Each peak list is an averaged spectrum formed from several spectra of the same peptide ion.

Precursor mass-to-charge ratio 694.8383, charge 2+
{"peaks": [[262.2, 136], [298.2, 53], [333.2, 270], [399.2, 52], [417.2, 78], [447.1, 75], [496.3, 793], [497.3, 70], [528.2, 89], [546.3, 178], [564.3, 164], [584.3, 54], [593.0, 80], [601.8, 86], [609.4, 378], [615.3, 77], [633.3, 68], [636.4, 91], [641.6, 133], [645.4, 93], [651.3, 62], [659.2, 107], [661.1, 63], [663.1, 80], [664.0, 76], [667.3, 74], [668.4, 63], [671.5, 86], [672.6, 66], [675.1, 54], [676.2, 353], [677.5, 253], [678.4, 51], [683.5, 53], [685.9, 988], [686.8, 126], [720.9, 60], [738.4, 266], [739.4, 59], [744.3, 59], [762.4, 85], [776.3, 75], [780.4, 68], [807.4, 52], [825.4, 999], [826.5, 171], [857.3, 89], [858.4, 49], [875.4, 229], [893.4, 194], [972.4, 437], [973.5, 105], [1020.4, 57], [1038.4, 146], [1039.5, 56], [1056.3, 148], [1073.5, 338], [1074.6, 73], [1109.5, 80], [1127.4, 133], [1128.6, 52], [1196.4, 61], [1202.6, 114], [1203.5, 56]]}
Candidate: VSETFSEIYASR
Assignment confidence: confident
Mods: none
Chemical formula: C61H93N15O22
Bond coverage: 10 of 11
Protein match: PRA1-like protein (SPCC306.02c, Q9UUN5)
Position in protein: 11-22
Organism: Schizosaccharomyces pombe
Order not fixed by the main ion series: S11-R12
Peaks accounted for: 262.2 y2; 333.2 y3; 496.3 y4; 609.4 y5; 738.4 y6; 825.4 y7; 972.4 y8; 1073.5 y9; 1202.6 y10; 601.8 y10++; 645.4 y11++; 417.2 b4; 564.3 b5; 651.3 b6; 780.4 b7; 893.4 b8; 1127.4 b10; 807.4 y7-H2O; 593.0 y10-H2O++; 636.4 y11-H2O++; 298.2 b3-H2O; 399.2 b4-H2O; 546.3 b5-H2O; 633.3 b6-H2O; 762.4 b7-H2O; 875.4 b8-H2O; 1038.4 b9-H2O; 1109.5 b10-H2O; 685.9 prec-H2O++; 497.3 y4 isotope; 739.4 y6 isotope; 826.5 y7 isotope; 973.5 y8 isotope; 1074.6 y9 isotope; 1128.6 b10 isotope; 1203.5 y10 isotope

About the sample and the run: The sample was obtained from Schizosaccharomyces pombe. Fragmentation | CID. Low-resolution MS/MS; allow 0.5 m/z on fragment masses.